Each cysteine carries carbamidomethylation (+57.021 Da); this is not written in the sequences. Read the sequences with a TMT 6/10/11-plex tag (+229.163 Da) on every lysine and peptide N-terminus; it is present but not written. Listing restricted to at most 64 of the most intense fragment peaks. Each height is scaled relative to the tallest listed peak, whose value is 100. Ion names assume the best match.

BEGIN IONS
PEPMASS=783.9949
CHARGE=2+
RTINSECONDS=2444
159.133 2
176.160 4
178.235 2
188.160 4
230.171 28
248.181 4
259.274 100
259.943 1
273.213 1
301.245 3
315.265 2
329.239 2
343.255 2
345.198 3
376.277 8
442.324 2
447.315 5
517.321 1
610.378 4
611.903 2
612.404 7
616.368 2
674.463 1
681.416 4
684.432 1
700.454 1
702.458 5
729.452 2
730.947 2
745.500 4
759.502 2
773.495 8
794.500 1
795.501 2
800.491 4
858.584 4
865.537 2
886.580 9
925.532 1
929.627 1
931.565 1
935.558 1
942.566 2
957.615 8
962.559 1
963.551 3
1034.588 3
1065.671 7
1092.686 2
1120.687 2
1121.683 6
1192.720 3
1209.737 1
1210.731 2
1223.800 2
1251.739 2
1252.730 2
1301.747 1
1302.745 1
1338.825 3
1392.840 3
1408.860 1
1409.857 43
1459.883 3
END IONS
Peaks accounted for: 376.277 is y1, 447.315 is y2, 610.378 is y3, 681.416 is y4, 794.500 is y5, 865.537 is y6, 611.903 is y7++, 345.198 is b1, 702.458 is b2, 773.495 is b3, 886.580 is b4, 957.615 is b5, 1120.687 is b6, 674.463 is a2, 745.500 is a3, 858.584 is a4, 929.627 is a5, 1092.686 is a6, 230.171 is tag ion
Best candidate: DKALAYAK
Confidence: 99%
Next best: none
Modifications: only the fixed ones
Elemental formula: C64[13C]12H126N13[15N]3O18
Calculated monoisotopic mass: 1565.9750 Da
Organism: Bacillus subtilis
Precursor neutral mass: 1565.975 Da

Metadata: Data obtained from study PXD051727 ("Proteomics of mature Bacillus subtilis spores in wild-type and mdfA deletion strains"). The sample was sourced from Bacillus subtilis PY79. Recorded for this sample: strain: PY79; material: mature spores; extract: high pH reversed-phase peptide fraction; fraction: 6. Digestion was done with trypsin. For these measurements the instrument was Orbitrap Fusion.